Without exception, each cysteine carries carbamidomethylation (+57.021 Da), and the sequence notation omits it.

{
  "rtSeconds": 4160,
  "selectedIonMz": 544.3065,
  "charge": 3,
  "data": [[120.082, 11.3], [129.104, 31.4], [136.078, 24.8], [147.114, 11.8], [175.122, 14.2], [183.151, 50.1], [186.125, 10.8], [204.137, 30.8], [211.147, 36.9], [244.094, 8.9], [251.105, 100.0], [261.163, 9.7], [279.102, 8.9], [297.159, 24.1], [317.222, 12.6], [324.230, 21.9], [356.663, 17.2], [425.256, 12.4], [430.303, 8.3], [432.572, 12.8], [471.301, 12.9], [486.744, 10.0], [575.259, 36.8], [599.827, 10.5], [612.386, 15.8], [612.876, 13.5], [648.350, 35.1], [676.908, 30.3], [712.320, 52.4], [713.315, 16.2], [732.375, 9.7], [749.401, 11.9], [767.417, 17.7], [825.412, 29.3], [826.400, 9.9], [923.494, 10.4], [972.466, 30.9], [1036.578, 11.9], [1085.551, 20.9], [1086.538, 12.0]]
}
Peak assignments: 147.114 is y1+ +K, 204.137 is y2+ +G, 317.222 is y3+ +L, 430.303 is y4+ +L, 612.386 is y11++, 676.908 is y12++ +E, 279.102 is b2+ +DY, 129.104 is y1-H2O+, 186.125 is y2-H2O+, 251.105 is a2+, 136.078 is Imm-Y
Peptide: DYENVRPDIVLLGK (fairly high)
Chemical formula: C73H119N19O23
Monoisotopic mass: 1629.8726 Da
Explained intensity: 33%
Source protein: Ornithine aminotransferase, mitochondrial (OAT, P04181)
Position in protein: 279-292
Taxon: Homo sapiens
Order not fixed by the main ion series: D1-Y2, N4-V10

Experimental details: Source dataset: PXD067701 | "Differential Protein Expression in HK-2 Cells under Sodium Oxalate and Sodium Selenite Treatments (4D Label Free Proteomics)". Sample species: Homo sapiens. Sample conditions: strain: HK-2; material: cells; treatment: sodium oxalate. The proteins had been digested by trypsin. Which instrument and fragmentation? Q Exactive and HCD.